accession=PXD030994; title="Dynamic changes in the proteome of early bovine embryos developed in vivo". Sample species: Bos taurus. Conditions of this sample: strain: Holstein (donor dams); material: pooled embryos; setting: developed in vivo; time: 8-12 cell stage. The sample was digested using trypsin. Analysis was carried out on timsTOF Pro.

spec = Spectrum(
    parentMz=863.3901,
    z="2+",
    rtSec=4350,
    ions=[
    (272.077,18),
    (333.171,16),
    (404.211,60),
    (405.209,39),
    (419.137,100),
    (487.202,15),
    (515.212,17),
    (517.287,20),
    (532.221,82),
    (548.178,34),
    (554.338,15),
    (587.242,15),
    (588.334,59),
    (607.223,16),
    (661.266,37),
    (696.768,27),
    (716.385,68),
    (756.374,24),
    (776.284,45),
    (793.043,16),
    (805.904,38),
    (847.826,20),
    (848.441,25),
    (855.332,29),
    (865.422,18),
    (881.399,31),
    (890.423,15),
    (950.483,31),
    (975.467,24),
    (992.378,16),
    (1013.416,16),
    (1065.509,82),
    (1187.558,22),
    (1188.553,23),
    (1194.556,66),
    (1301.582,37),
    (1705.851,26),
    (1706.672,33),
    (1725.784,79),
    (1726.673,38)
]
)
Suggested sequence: SSDELEDSFQALAEGK (prob. 99%)
PTMs: none | Error: -4.9 ppm | Share of listed intensity explained: 50% | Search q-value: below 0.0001 | Source protein: Spectrin alpha chain, erythrocytic 1 (SPTA1, F1MMQ8) | Location: 2353-2368
Matched peaks:
mz,ion
333.171,y3
404.211,y4
419.137,b4
487.202,int. DELE
517.287,y5
532.221,b5
588.334,y6
661.266,b6
716.385,y7
776.284,b7
950.483,y9
992.378,b9-H2O
1065.509,y10
1194.556,y11